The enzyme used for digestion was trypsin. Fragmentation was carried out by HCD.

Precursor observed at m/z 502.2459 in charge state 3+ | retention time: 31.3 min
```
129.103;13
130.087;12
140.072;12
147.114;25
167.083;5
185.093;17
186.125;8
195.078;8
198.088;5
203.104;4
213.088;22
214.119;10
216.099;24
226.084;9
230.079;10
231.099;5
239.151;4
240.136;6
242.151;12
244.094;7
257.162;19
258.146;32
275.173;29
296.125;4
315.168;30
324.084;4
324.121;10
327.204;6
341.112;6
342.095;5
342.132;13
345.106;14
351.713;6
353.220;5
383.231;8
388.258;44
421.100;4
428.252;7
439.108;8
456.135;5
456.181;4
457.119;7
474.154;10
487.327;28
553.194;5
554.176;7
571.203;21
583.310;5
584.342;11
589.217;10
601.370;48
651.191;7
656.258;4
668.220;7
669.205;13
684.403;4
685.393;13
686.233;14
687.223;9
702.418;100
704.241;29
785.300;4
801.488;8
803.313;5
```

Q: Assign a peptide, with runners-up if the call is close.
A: {"ETENDDVTNVIQK": 0.99}

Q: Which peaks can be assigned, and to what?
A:
147.114,y1+
275.173,y2+
388.258,y3+
487.327,y4+
601.370,y5+
702.418,y6+
351.713,y6++
801.488,y7+
231.099,b2+
589.217,b5+
704.241,b6+
803.313,b7+
129.103,y1-H2O+
130.087,y1-NH3+
257.162,y2-H2O+
258.146,y2-NH3+
584.342,y5-NH3+
684.403,y6-H2O+
685.393,y6-NH3+
213.088,b2-H2O+
342.132,b3-H2O+
571.203,b5-H2O+
686.233,b6-H2O+
785.300,b7-H2O+
203.104,a2+
186.125,internal-NV-CO
198.088,internal-TN-H2O
214.119,internal-NV
216.099,internal-TN
226.084,internal-EN-H2O
230.079,internal-ND
242.151,internal-IQ
244.094,internal-EN
315.168,internal-VTN
327.204,internal-NVI
345.106,internal-NDD
428.252,internal-TNVI

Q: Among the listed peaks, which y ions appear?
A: y1, y2, y3, y4, y5, y6 and y7.

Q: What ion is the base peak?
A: m/z 702.418 is due to y6+, that is, the last 6 residues (TNVIQK), charge 1+.

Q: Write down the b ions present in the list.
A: b2, b5, b6 and b7.

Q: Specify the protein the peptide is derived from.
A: Importin-8 (IPO8, O15397), residues 553 to 565.